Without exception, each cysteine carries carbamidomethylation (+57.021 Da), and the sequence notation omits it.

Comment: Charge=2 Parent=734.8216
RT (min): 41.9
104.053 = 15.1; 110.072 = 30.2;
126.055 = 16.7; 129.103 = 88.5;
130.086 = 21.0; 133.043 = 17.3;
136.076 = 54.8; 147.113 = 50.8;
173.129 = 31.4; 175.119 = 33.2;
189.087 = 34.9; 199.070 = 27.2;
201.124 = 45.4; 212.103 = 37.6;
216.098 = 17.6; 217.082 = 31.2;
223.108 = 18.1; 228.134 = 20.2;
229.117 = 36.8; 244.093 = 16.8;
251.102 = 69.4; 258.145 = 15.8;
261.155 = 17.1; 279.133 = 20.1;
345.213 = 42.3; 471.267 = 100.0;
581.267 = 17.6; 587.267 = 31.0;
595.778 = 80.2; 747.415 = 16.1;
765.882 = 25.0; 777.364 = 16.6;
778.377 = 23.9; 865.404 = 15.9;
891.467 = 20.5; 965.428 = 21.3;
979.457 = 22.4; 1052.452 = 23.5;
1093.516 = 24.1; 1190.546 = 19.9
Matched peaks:
- 147.11: y1 +K
- 261.16: y2 +N
- 778.38: y7
- 865.40: y8 +S
- 979.46: y9 +N
- 1190.55: y11 +PN
- 595.78: y11^2+
- 129.10: y1-18
- 130.09: y1-17
- 587.27: y11-17^2+
- 251.10: a2
- 104.05: M immonium
- 136.08: Y immonium
Interpretation: DYPNNSGTIDMNK
How sure: 0.99
PTMs: none; Molecular formula: C60H93N17O24S; Theoretical neutral mass: 1467.6300 Da; Matched intensity: 40%; Backbone bonds with an ion: 6 of 12; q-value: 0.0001; Source protein: Ankyrin repeat protein 1 (GL50803_0014254, A8BPT0); Residues: 416-428; Order taken from the database: D1-Y2, P3-N4, G7-M11

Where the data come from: Sample organism: Giardia lamblia ATCC 50803. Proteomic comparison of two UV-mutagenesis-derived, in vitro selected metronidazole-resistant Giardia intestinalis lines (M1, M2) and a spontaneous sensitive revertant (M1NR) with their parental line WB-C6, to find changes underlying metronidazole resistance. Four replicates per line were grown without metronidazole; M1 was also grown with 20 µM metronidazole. The sample was digested using trypsin. Setup: Q Exactive Plus, HCD.